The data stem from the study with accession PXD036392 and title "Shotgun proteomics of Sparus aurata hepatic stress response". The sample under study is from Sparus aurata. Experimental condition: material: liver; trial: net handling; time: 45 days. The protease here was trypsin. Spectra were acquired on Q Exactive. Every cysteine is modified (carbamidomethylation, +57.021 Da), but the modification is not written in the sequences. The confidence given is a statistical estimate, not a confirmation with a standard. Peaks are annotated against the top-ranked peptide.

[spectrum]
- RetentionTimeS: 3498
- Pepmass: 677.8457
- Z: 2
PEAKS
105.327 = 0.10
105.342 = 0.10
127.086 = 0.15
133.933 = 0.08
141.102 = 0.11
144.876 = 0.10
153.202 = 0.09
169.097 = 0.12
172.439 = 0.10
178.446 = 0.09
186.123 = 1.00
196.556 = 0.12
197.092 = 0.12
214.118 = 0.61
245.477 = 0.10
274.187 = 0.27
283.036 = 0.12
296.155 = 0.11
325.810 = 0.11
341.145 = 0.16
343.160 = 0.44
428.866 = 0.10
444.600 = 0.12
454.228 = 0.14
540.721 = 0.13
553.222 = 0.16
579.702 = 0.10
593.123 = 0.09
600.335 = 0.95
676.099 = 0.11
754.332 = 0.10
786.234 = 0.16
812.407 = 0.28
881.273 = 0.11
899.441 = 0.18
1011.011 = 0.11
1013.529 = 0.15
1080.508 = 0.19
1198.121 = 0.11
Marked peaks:
600.34  y5
812.41  y7
899.44  y8
214.12  b2
343.16  b3
197.09  b2-NH3
186.12  a2
341.15  int PNE
454.23  int PNEI
553.22  int PDPNE
Best candidate: NVELSPDPNEIK
Estimated probability: 90%
Calculated mass: 1353.6776 Da; Bonds covered: 5 of 11; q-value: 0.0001; Source protein: isopentenyl-diphosphate Delta-isomerase (IDI1, A0A671Z182); Measured neutral mass: 1353.677 Da